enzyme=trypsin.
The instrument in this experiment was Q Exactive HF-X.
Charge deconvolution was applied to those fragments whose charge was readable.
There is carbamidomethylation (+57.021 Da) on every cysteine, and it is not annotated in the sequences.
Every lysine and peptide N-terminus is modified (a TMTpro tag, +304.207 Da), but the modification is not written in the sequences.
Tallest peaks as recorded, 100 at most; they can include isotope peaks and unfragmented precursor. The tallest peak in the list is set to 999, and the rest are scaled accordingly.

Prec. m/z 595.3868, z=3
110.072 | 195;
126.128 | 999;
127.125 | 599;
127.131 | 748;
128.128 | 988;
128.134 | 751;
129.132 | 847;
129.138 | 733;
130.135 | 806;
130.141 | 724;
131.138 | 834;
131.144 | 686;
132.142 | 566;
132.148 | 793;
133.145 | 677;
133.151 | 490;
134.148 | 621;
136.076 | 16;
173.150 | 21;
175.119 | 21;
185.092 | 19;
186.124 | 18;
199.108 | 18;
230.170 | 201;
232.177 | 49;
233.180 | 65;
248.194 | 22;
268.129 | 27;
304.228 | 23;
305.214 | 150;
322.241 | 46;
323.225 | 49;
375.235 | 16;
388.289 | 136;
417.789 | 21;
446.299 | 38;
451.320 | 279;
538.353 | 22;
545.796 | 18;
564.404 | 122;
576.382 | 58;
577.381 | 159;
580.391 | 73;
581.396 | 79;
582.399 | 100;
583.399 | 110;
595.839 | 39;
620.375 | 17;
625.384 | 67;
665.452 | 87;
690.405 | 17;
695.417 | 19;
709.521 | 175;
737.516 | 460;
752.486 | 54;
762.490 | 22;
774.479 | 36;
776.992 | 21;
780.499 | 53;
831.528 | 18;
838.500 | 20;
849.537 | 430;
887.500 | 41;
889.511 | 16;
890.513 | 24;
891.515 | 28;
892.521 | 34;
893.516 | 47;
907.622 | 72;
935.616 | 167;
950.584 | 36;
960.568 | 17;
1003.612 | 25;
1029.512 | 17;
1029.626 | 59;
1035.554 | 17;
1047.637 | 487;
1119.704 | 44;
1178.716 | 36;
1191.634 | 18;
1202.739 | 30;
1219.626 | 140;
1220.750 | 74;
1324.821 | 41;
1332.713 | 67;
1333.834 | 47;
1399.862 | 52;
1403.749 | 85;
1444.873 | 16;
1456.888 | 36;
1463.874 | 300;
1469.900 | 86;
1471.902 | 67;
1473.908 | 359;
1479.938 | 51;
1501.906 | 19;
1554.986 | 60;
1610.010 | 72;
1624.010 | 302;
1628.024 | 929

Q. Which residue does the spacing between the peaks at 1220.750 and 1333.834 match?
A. Here the gap is 113.084, a match for leucine or isoleucine (L/I) with its residue mass of 113.084.

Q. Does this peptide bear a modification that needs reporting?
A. No, none.

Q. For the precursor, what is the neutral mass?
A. 1783.139 Da, from (m/z − 1.00728) × 3.

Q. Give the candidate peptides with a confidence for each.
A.
- KPTPSTLK	confident

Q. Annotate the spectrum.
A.
- 451.32: y1+
- 564.40: y2+
- 665.45: y3+
- 752.49: y4+
- 849.54: y5+
- 950.58: y6+
- 1047.64: y7+
- 737.52: b1+
- 417.79: b2++
- 935.62: b3+
- 1119.70: b5+
- 1220.75: b6+
- 1333.83: b7+
- 831.53: y5-H2O+
- 1029.63: y7-H2O+
- 1202.74: b6-H2O+
- 709.52: a1+
- 907.62: a3+
- 305.21: intact tag
- 126.13: reporter
- 127.13: reporter
- 127.13: reporter
- 128.13: reporter
- 128.13: reporter
- 129.13: reporter
- 129.14: reporter
- 130.14: reporter
- 130.14: reporter
- 131.14: reporter
- 131.14: reporter
- 132.14: reporter
- 132.15: reporter
- 133.15: reporter
- 133.15: reporter
- 134.15: reporter

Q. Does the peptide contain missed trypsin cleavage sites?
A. Zero missed sites.

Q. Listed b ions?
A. b1, b2, b3, b5, b6 and b7.

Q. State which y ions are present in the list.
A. y1, y2, y3, y4, y5, y6 and y7.

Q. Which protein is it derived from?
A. Collagen alpha-1(IV) chain (COL4A1, A0A9F5IR86), residues 1483 to 1490.